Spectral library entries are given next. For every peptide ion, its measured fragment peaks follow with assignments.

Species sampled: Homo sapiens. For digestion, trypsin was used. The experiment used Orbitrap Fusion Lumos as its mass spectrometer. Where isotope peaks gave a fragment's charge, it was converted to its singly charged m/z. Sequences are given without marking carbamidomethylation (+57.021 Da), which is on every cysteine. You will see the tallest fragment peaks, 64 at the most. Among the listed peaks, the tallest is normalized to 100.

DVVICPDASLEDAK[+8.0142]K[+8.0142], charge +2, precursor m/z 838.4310
1853.812 2, 1740.748 5, 1553.729 3, 1486.647 5, 1483.702 5, 1382.649 8,
1372.618 2, 1362.692 31 <y12>, 1280.603 17, 1249.608 80 <y11>, 1231.577 9, 1213.538 12,
1203.525 3, 1195.525 14, 1130.506 7, 1112.489 11, 1094.521 38, 1089.577 100 <y10>,
1077.498 3, 1071.564 4 <y10-H2O>, 1029.451 8, 1016.454 3, 1012.443 7, 1007.492 25,
992.523 5 <y9>, 959.418 5, 950.470 6, 941.402 3, 935.458 6, 888.337 2,
877.497 10 <y8>, 872.385 3, 845.364 5, 843.388 5, 822.412 18, 806.460 5 <y7>,
734.323 7, 731.386 3 <y13++>, 728.314 2, 663.287 14, 659.348 14, 616.789 3 <y11-NH3++>,
616.299 2 <y11-H2O++>, 560.280 15, 545.293 6 <y10++>, 479.711 4, 477.302 3 <y4>, 436.696 3,
436.192 3, 427.256 11 <b4>, 375.134 2, 314.172 45 <b3>, 274.122 6 <int IC>, 269.150 3,
246.156 5, 215.103 29 <b2>, 200.140 2, 187.108 12 <a2>, 185.165 3, 159.092 4,
137.117 4 <y1-H2O>, 133.043 3 <C(cam) immonium>, 130.065 2, 110.071 4
Confidence: 99%

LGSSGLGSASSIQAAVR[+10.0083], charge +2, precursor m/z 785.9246
1813.952 5, 1570.847 69 <prec>, 1552.836 16, 1545.780 16, 1371.623 7, 1368.675 7,
1284.589 6, 1261.678 9, 1252.609 5, 1226.678 13 <y13>, 1169.653 10 <y12>, 1137.522 18,
1122.570 8, 1109.522 4, 1097.538 4, 1094.538 71, 1056.570 100 <y11>, 1038.563 3 <y11-H2O>,
1008.478 29, 999.548 25 <y10>, 997.485 21, 994.530 11, 993.528 6, 912.516 24 <y9>,
880.443 12, 879.444 6, 845.414 20, 841.479 32 <y8>, 813.395 5, 810.425 18,
780.371 4, 754.446 10 <y7>, 732.328 9, 722.347 4, 712.356 5, 665.314 19,
641.324 4 <b8-H2O>, 610.348 6, 604.272 9, 546.221 3, 528.787 3 <y11++>, 515.284 5 <b6>,
499.247 5, 497.272 4 <b6-H2O>, 487.289 8 <a6>, 426.271 4 <y4>, 402.199 6 <b5>, 387.189 3,
384.188 7 <b5-H2O>, 381.249 5, 374.202 6 <a5>, 364.151 4, 327.166 3 <b4-H2O>, 277.119 6,
270.109 3, 258.145 3 <b3>, 258.108 8, 235.108 4, 201.087 3, 185.128 6 <y1>,
178.253 8, 147.076 7, 120.081 6, 110.072 4
Confidence: 99%

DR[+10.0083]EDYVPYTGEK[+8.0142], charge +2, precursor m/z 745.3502
1489.706 100, 1472.696 7, 1385.678 3, 1377.643 2, 1374.669 4 <y11>, 1335.578 3 <b11>,
1217.581 1, 1149.511 1 <b9>, 1048.464 3 <b8>, 1003.492 1, 964.489 1 <y8>, 866.440 2,
788.346 10 <b6>, 740.360 2, 738.380 1, 727.436 2, 702.356 7 <y6>, 645.808 1,
591.318 1, 526.214 1 <b4>, 478.238 2, 449.869 1, 442.239 1 <y4>, 341.191 2 <y3>,
255.146 2, 210.998 2, 189.016 4, 155.127 2 <y1>, 137.116 2 <y1-H2O>
Confidence: 99%

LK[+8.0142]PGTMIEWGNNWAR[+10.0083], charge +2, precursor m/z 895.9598
2211.100 11, 1661.845 2, 1541.719 100 <y13>, 1469.318 2, 1444.680 4 <y12>, 1402.685 5,
1365.415 2, 1331.654 6, 1286.595 2 <y10>, 1286.050 3, 1283.561 2, 1261.672 5,
1155.558 14 <y9>, 1120.559 3, 1091.555 11, 1044.550 7, 1042.473 23 <y8>, 913.431 15 <y7>,
878.438 10, 839.419 4 <y14++>, 779.369 5, 762.358 5 <y13-H2O++>, 749.357 6, 739.429 4,
727.355 6 <y6>, 664.337 2, 662.323 3, 630.398 2, 626.935 2, 454.306 2,
437.216 3, 387.170 4 <int PGTM>, 319.105 2, 298.140 2, 278.708 2, 276.133 2,
256.129 4 <int PGT>, 253.092 2, 241.079 2, 232.588 2, 215.419 2, 193.546 2,
178.252 6, 171.243 2, 160.489 1, 151.528 1, 140.980 1, 137.127 1,
137.116 12, 129.597 2, 120.081 2, 116.883 2, 116.553 1, 115.101 1,
110.071 3
Confidence: 99%

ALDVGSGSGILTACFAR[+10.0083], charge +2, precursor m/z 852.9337
1520.750 5 <b16>, 1405.709 6 <y14>, 1306.646 100 <y13>, 1302.627 4 <b14>, 1298.673 6, 1298.647 3,
1288.635 4 <y13-H2O>, 1249.623 22 <y12>, 1162.594 40 <y11>, 1105.571 13 <y10>, 1018.539 28 <y9>, 961.518 5 <y8>,
848.434 40 <y7>, 826.427 3, 744.352 4 <b9>, 735.349 25 <y6>, 634.302 11 <y5>, 563.265 8 <y4>,
543.547 3, 543.279 3 <b6>, 485.343 6, 403.234 5 <y3>, 371.229 8 <int SGIL>, 300.156 43 <b3>,
295.440 3, 273.028 2, 272.124 2 <int DVG>, 271.792 2, 229.119 2 <int LD>, 217.081 2,
213.088 2, 204.641 3, 198.846 2, 185.128 10 <b2>, 185.092 2, 173.444 2,
157.134 7 <a2>, 154.346 2, 147.113 2, 146.609 2, 143.118 4, 142.020 2,
138.176 2, 137.116 4, 136.076 2, 129.102 11, 126.019 2, 120.081 5 <F immonium>,
110.071 2
Confidence: 99%